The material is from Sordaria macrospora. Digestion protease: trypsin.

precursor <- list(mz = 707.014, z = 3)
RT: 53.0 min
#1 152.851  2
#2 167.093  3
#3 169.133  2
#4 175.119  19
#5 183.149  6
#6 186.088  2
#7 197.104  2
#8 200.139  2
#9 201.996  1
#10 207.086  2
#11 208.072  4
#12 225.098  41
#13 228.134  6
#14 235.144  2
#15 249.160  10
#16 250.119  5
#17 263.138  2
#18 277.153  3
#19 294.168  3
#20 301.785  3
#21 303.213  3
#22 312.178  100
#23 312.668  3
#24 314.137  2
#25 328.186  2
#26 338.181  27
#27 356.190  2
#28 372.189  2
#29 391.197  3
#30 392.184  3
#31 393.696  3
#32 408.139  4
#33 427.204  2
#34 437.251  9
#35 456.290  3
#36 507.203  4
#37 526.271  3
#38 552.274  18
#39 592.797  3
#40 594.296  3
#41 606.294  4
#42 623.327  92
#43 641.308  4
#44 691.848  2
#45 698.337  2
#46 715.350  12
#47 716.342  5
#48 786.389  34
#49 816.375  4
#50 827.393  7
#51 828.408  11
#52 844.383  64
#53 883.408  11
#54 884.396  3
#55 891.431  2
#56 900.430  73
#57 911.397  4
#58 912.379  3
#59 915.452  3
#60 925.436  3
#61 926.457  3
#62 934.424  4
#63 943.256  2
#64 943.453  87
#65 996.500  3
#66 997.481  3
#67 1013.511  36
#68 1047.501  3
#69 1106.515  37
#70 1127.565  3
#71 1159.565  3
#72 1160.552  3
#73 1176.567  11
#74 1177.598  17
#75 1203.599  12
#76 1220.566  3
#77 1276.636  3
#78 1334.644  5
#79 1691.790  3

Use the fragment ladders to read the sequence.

The precursor ion at m/z 707.014 carries charge 3+, so its neutral mass is 2118.020 Da.

y ladder, read from the C-terminal end, beginning with water plus a proton (19.018):
y1 175.119: +156.101 = R
y2 312.178: +137.059 = H
y3 427.204: +115.026 = D
y4 526.271: +99.067 = V
y5 623.327: +97.056 = P
y6 786.389: +163.062 = Y
y7 900.430: +114.041 = N
y8 1013.511: +113.081 = L/I
y9 1176.567: +163.056 = Y
The gap from the last y ion to the whole peptide (MH+) is 942.46, which corresponds to residues left unassigned

b ladder, starting at 1.007 for a proton, read from the N-terminus:
b2 225.098: +224.091 = a gap that may be H + S (this step gives no order)
b3 338.181: +113.083 = L/I
b4 437.251: +99.070 = V
b5 552.274: +115.023 = D
b7 844.383: +292.109 = a gap that may be E + Y (this step gives no order)
b8 943.453: +99.070 = V
b9 1106.515: +163.062 = Y

Combined: <224.091>LVD<292.109>VYLNYPVDHR. These steps give only the mass of each gap. Each L may be isoleucine.

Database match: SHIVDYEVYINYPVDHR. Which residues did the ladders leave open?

SH weighs 224.091, for the gap of 224.091.
YE weighs 292.106, for the gap of 292.109.
The whole peptide comes to 2118.017 Da, against 2118.020 measured.

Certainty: almost certain, 99%
Peak annotations: 175.12: y1; 197.10: a2; 200.14: internal IN-CO; 207.09: b2-H2O; 225.10: b2; 228.13: internal IN; 235.14: internal VY-CO; 249.16: internal YI-CO; 263.14: internal VY; 277.15: internal YI; 294.17: y2-H2O; 312.18: y2; 328.19: internal IVD; 338.18: b3; 391.20: internal YIN; 392.18: internal YEV; 393.70: y6++; 408.14: internal DYE; 427.20: y3; 437.25: b4; 526.27: y4; 552.27: b5; 606.29: y5-NH3; 623.33: y5; 786.39: y6; 844.38: b7; 883.41: y7-NH3; 891.43: y14++; 900.43: y7; 915.45: a8; 925.44: b8-H2O; 943.45: b8; 996.50: y8-NH3; 1013.51: y8; 1106.52: b9; 1159.57: y9-NH3; 1176.57: y9